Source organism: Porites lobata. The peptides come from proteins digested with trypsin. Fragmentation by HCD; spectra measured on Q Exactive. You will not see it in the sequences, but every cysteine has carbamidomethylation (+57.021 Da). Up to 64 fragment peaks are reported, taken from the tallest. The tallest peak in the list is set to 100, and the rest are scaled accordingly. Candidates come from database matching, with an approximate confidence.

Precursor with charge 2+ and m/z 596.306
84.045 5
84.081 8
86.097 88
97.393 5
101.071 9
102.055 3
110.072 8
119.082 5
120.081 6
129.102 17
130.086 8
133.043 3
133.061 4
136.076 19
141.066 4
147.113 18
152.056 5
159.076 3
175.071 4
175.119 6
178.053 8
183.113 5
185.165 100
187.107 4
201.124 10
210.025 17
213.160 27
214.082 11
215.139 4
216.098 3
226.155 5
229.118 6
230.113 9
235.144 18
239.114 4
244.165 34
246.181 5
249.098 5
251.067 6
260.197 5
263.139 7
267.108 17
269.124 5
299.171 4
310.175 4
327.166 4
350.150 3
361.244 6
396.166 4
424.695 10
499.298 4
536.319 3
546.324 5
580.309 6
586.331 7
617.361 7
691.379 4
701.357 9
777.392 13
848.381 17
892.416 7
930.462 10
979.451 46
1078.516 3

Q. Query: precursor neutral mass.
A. 1190.597 Da, obtained as 2 × (m/z − 1.00728).

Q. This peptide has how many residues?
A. Number of residues: 11.

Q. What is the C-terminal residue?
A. That is lysine (K).

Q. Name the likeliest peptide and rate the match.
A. IVSDCANATLK, 0.99

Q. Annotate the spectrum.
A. 147.113: y1, 260.197: y2, 361.244: y3, 546.324: y5, 617.361: y6, 777.392: y7, 892.416: y8, 979.451: y9, 1078.516: y10, 213.160: b2, 129.102: y1-H2O, 130.086: y1-NH3, 185.165: a2, 187.107: internal VS, 215.139: internal TL, 84.081: imm K-NH3, 86.097: imm L/I, 133.043: imm C(cam)

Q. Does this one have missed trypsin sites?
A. Missed sites: 0.

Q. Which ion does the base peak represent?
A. The peak at m/z 185.165 is the ion a2, which here means the first 2 residues (IV), charge 1+, minus CO.

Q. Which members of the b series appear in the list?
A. b2.

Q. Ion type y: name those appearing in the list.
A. y1, y2, y3, y5, y6, y7, y8, y9 and y10.